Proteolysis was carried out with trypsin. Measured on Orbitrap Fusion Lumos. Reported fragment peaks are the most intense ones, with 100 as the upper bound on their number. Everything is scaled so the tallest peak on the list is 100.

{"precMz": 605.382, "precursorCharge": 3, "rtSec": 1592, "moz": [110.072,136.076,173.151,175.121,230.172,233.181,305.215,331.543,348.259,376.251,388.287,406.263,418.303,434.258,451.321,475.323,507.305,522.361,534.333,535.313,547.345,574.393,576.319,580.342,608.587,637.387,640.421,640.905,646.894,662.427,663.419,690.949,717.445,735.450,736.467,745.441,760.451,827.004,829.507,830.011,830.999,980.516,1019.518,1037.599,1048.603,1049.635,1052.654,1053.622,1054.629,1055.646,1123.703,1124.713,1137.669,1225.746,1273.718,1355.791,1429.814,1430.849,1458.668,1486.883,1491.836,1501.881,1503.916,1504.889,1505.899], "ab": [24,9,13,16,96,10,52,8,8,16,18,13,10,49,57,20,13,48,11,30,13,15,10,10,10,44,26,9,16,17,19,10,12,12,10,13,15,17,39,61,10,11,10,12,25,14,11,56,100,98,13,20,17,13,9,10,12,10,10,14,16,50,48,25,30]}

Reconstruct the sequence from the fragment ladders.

The precursor has m/z 605.382 and charge 3+, which gives a neutral mass of 1813.124 Da.

y ladder, read from the C-terminal end, beginning with water plus a proton (19.018):
y1 451.321: +432.303 = K(+304.21)
y2 522.361: +71.040 = A
y3 637.387: +115.026 = D
Mass difference, last y ion to MH+: 1176.74 = a gap, not read here

b ladder as read from the N-terminus, with a proton (1.007) as the base:
b1 434.258: +433.251 = E with the terminal +304.21
b2 535.313: +101.055 = T
b4 745.441: +210.128 = a gap, perhaps L/I + P

Joining the ladders at b 745.441 and y 637.387: 432.31 = K(+304.21)

Result: [TMTpro]-ET[210.128]K[TMTpro]DAK[TMTpro], incomplete where a mass is shown.

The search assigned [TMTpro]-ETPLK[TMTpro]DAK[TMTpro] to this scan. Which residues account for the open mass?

210.128 = PL (calculated 210.137)
Whole peptide: calculated 1813.113 Da, measured 1813.124.

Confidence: high
Explained peaks: {"451.321": "y1", "305.215": "intact tag", "434.258": "b1", "522.361": "y2", "637.387": "y3", "535.313": "b2", "640.421": "y6^2+", "646.894": "b6^2+", "406.263": "a1", "507.305": "a2", "745.441": "b4", "1052.654": "y4-17", "690.949": "y7^2+"}